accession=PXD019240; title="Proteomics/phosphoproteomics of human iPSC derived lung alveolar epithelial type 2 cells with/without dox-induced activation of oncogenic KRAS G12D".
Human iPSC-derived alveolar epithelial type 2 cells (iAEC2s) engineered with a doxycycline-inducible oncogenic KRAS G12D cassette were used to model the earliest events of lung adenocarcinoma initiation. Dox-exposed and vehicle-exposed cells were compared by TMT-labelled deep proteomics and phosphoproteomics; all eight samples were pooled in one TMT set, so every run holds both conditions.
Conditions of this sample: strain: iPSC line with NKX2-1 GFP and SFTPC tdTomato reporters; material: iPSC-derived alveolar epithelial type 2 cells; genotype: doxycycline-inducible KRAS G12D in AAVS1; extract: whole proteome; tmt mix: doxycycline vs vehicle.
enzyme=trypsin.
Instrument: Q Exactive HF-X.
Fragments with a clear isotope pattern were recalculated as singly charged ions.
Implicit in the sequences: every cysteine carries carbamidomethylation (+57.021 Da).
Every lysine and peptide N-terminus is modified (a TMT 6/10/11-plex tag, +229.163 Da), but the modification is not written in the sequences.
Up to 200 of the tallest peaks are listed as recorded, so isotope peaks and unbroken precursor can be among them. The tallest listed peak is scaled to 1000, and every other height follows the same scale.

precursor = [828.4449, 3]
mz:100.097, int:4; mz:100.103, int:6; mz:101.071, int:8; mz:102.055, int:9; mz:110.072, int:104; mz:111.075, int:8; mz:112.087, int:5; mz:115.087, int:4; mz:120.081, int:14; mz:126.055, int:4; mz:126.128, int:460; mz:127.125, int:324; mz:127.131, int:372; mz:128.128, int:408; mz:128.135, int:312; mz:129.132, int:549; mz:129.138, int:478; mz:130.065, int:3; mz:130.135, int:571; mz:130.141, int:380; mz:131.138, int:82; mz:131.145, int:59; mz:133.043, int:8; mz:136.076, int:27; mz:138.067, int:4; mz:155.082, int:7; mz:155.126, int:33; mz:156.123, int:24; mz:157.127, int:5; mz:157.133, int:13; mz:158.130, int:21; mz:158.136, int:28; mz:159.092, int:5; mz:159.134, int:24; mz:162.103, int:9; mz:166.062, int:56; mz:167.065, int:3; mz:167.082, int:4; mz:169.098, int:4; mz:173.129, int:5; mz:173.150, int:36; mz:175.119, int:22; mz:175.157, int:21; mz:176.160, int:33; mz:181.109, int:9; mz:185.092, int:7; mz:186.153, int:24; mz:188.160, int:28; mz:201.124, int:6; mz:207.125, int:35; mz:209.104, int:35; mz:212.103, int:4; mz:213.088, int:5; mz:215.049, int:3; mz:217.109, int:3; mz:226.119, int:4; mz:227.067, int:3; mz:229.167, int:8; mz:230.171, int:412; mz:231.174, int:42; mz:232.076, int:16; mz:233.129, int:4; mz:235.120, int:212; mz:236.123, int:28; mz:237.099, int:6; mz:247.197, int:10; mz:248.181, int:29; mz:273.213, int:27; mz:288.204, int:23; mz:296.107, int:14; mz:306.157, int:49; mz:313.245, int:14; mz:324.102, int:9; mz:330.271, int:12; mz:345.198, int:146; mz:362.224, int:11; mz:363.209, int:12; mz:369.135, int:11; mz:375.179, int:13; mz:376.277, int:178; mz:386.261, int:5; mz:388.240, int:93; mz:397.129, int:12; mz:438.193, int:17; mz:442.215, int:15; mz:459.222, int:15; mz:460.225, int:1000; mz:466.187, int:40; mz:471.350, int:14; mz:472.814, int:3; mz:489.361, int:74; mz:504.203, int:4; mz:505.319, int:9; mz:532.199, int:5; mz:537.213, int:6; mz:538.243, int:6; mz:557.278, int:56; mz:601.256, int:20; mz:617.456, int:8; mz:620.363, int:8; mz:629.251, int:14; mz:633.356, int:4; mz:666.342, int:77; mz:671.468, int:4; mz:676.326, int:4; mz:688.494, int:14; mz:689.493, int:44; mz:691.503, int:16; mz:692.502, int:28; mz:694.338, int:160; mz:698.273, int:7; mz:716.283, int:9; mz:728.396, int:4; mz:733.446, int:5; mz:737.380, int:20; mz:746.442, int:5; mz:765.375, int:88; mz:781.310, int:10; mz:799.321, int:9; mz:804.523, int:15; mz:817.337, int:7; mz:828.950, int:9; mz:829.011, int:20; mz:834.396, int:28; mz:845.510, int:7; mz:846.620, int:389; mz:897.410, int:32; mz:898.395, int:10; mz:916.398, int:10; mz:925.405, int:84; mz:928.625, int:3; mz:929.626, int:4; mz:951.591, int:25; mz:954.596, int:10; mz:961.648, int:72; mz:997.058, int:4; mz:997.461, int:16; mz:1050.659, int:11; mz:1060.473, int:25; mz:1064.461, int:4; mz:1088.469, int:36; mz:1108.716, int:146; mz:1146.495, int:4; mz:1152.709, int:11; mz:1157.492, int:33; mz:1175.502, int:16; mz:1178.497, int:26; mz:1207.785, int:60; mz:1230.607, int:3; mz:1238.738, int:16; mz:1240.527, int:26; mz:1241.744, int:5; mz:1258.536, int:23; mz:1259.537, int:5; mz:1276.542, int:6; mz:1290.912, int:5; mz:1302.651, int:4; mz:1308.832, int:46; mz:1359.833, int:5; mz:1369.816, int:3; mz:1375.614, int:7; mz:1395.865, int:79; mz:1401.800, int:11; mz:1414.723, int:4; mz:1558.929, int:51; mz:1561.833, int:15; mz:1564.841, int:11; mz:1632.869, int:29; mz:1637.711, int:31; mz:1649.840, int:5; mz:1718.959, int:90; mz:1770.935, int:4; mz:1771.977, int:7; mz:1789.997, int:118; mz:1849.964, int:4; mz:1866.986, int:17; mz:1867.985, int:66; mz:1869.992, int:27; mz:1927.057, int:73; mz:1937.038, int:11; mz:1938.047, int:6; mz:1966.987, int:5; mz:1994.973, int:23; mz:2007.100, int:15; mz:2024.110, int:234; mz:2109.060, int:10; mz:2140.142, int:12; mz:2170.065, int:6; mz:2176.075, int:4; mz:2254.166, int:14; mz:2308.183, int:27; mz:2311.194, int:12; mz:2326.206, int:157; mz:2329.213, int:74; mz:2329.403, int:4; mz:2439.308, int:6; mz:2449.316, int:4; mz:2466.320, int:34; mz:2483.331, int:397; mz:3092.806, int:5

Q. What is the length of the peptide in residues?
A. Peptide length = 15 residues.

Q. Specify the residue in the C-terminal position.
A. It is lysine (K).

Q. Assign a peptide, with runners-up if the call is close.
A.
1. DDPHACYSTVFDKLK: very high

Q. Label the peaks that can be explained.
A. b2 460.23, reporter 130.14, reporter 129.13, reporter 129.14, reporter 126.13, whole tag 230.17, reporter 128.13, precursor 2483.33, y3 846.62, reporter 130.14, reporter 127.13, reporter 127.13, reporter 128.14, y13 2024.11, int(PH) 235.12, y1 376.28, b4 694.34, b1 345.20, y5 1108.72, y11 1790.00, immonium H 110.07, y10 1718.96, b5 765.38, b6 925.41, reporter 131.14, y8 1395.87, a4 666.34, y2 489.36, y12 1927.06, y4 961.65, y6 1207.79, reporter 131.15, b3 557.28, y9 1558.93, int(PHA) 306.16, y7 1308.83, whole tag isotope 231.17, int(PHAC) 466.19, b7 1088.47, int(PH-28) 207.13, int(HA) 209.10, b8-18 1157.49, a6 897.41, b12 1637.71, int(PH) isotope 236.12, immonium Y 136.08, a7 1060.47, b13 1994.97, b9-18 1258.54, a5 737.38, int(AC) 232.08, b8 1175.50, b2-18 442.22, int(CY-28) 296.11, immonium F 120.08, int(PHACY) 629.25, y2-18 471.35, int(HAC) 369.14, int(CY) 324.10, int(PHACYS) 716.28, int(HA-28) 181.11, immonium C(cam) 133.04, int(FDK) 620.36, immonium H isotope 111.08, int(DP-28) 185.09, b10 1375.61, y11-18 1771.98, b9 1276.54, int(TV) 201.12, b9-18 isotope 1259.54, int(FDKL) 733.45, int(TV-28) 173.13, int(HACY) 532.20, a13 1966.99, int(DP) 213.09, b4-18 676.33, y4-17(2+) 472.81